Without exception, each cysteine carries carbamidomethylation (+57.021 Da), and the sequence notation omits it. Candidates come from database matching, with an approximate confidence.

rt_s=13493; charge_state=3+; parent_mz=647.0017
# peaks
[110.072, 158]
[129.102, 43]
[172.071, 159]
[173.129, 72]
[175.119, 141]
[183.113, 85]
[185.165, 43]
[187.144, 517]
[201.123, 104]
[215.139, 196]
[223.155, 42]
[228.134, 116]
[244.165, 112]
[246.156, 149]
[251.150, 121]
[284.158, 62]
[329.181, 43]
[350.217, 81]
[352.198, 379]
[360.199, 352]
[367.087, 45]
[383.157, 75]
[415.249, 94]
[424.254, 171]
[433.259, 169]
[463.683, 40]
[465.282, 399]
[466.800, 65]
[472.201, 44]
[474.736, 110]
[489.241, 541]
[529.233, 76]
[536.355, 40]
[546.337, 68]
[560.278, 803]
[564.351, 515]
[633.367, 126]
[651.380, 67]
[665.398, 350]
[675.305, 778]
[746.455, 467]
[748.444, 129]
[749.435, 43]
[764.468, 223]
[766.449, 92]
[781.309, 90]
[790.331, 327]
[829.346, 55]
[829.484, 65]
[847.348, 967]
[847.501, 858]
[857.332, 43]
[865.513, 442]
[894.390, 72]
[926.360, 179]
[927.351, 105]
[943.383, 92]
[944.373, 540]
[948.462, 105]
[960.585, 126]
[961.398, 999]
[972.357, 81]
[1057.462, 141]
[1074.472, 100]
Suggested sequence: TIHIVTVTINGDDAENAR (prob. 99%)
Modified residues: none | Matched intensity: 86% | Backbone bonds with an ion: 16 of 17 | Protein's organism: Homo sapiens | Neutral mass: 1937.983 Da
Assignments: 110.072 imm. H; 172.071 internal NG; 173.129 internal VT-CO; 175.119 y1+; 183.113 internal VT-H2O; 187.144 a2+; 201.123 internal VT; 215.139 b2+; 223.155 internal IH-CO; 228.134 internal IN; 246.156 y2+; 251.150 internal IH; 329.181 internal TIN; 350.217 internal HIV; 352.198 b3+; 360.199 y3+; 424.254 b8-H2O++; 433.259 b8++; 465.282 b4+; 472.201 y9-H2O++; 489.241 y4+; 529.233 y10-NH3++; 536.355 a5+; 546.337 b5-H2O+; 560.278 y5+; 564.351 b5+; 665.398 b6+; 675.305 y6+; 746.455 b7-H2O+; 764.468 b7+; 790.331 y7+; 829.346 y8-H2O+; 847.348 y8+; 847.501 b8-H2O+; 865.513 b8+; 943.383 y9-H2O+; 944.373 y9-NH3+; 960.585 b9-H2O+; 961.398 y9+; 1057.462 y10-NH3+; 1074.472 y10+

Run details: Species of origin: Homo sapiens. The sample: extract: multidrug inhibitor bead kinase enrichment; method: 2 m monolithic silica-C18 column, Q Exactive. The peptide ions were fragmented by HCD.